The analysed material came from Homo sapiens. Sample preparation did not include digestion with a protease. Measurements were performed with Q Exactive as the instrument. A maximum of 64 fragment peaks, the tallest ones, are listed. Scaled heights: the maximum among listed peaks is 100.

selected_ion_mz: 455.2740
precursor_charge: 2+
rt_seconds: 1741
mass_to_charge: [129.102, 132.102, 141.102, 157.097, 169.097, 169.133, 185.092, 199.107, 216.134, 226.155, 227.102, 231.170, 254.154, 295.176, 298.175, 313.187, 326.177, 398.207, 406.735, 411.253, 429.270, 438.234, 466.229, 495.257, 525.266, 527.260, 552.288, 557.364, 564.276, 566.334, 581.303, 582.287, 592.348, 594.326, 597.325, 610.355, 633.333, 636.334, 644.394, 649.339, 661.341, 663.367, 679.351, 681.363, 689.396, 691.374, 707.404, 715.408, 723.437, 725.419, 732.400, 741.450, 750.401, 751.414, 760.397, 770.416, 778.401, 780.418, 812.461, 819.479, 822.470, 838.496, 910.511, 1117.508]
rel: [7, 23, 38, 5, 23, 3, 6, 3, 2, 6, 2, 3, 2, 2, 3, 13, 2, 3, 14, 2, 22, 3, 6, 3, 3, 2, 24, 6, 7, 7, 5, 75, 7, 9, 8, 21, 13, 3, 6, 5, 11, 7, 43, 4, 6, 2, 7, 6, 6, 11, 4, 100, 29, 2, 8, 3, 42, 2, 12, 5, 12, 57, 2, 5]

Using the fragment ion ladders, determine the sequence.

Given a precursor m/z of 455.2740 and a charge of 2+, the neutral mass equals 908.533 Da.

The y ladder begins at 19.018 (water plus a proton) and is read from the C-terminus:
y1 132.102: +113.084 = L/I
y2 231.170: +99.068 = V
y4 429.270: +198.100 = a gap consistent with P + T
y5 557.364: +128.094 = K
y6 644.394: +87.030 = S
y7 741.450: +97.056 = P
y8 838.496: +97.046 = P
End of the y ladder to MH+: 71.04 = A

The steps fix APPSK<198.100>VL, where a mass stands for residues that they leave open. Any L could be I.

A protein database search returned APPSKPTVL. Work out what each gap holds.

PT weighs 198.100, for the gap of 198.100.
The whole peptide comes to 908.533 Da, against 908.533 measured.

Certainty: 0.99
Assigned peaks:
132.102 y1 +L
231.170 y2 +V
429.270 y4 +PT
557.364 y5 +K
644.394 y6 +S
741.450 y7 +P
838.496 y8 +P
169.097 b2 +AP
723.437 y7-H2O
141.102 a2
295.176 internal PSK-H2O
298.175 internal PTV
313.187 internal PSK
610.355 internal PSKPTV